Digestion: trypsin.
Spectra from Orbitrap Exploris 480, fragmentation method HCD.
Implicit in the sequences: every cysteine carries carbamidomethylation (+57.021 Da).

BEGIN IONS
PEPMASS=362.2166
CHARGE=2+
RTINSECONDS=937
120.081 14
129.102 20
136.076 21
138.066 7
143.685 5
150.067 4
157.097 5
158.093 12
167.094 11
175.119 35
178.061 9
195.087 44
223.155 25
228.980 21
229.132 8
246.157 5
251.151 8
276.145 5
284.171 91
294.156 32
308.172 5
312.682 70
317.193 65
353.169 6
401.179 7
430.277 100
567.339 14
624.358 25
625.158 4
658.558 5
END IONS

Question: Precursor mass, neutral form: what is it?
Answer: 722.419 Da. Working: subtract the proton mass 1.00728 from the m/z, then multiply by 2.

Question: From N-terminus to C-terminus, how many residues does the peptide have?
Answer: The peptide is 7 residues long.

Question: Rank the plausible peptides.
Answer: VGHIAAR
Assignment confidence: almost certain, 99%
Other contenders: none close

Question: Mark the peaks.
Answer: 129.102 = a2 | 157.097 = b2 | 158.093 = y1-NH3 | 167.094 = GH-CO internal | 175.119 = y1 | 195.087 = GH internal | 223.155 = HI-CO internal | 229.132 = y2-NH3 | 246.157 = y2 | 251.151 = HI internal | 276.145 = b3-H2O | 284.171 = y5^2+ | 294.156 = b3 | 308.172 = GHI internal | 312.682 = y6^2+ | 317.193 = y3 | 430.277 = y4 | 567.339 = y5 | 624.358 = y6

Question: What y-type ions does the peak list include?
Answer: y1, y2, y3, y4, y5 and y6.

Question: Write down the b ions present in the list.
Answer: b2 and b3.

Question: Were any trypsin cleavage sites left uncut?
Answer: No missed cleavages.

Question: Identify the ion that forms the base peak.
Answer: You are looking at y4 at m/z 430.277, which corresponds to the last 4 residues (IAAR), charge 1+.